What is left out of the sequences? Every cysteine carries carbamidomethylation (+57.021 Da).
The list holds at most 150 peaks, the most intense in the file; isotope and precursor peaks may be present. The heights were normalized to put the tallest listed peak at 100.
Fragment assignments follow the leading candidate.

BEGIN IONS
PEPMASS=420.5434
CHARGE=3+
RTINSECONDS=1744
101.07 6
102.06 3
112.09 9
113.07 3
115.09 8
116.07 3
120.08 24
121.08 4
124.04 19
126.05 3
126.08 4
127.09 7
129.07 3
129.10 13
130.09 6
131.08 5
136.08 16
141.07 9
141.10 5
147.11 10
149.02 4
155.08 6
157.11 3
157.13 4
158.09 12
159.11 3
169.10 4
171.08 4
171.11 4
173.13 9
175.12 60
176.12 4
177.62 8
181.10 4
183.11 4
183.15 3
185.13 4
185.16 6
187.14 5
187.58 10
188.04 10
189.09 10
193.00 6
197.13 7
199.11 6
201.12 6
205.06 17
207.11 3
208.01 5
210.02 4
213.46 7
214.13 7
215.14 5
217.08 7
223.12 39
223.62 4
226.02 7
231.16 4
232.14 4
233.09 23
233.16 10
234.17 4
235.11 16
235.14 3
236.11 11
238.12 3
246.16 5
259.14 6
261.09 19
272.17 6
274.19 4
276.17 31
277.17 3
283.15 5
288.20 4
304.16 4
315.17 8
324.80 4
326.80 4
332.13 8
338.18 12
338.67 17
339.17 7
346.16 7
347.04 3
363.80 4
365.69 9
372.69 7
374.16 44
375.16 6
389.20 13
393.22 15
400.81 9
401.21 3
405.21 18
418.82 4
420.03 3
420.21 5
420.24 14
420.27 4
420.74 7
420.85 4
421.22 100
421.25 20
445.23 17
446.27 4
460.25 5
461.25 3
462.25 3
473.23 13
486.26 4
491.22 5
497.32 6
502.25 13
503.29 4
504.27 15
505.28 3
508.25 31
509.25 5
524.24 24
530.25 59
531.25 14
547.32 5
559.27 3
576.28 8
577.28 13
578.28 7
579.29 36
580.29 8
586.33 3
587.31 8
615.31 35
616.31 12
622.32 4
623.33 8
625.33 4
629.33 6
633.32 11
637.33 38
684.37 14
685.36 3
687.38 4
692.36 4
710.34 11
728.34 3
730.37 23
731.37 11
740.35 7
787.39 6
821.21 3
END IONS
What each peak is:
102.06,imm E
112.09,imm R-NH3
157.11,y1-H2O
158.09,y1-NH3
175.12,y1
176.12,y1 13C
187.58,b3 2+
214.13,b2
259.14,y2-NH3
276.17,y2
277.17,y2 13C
346.16,a3
365.69,y6 2+
374.16,b3
375.16,b3 13C
405.21,y3
445.23,a4
473.23,b4
486.26,y4-H2O
502.25,a5
504.27,y4
505.28,y4 13C
530.25,b5
531.25,b5 13C
615.31,y5-H2O
616.31,y5-H2O 13C
633.32,y5
730.37,y6
731.37,y6 13C
787.39,y7
Top candidate: RGCVGPT(fo)VETR
Match probability: 0.90
Other candidates: n/a
Chemical formula: C50H86N18O18S; Mass error: -0.4 ppm; Matched intensity: 31%; Backbone bonds with an ion: 9 of 10; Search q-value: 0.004; Precursor neutral mass: 1258.608 Da; Residues the ladder does not order: R1-G2

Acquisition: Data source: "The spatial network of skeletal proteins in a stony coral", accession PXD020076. Origin (species): Stylophora pistillata. The sample: material: skeleton (cleaned skeletal powder); treatment: BS3 cross-linking; extract: EDTA-insoluble skeletal organic matrix. Proteins were digested with trypsin. MS used: Q Exactive HF.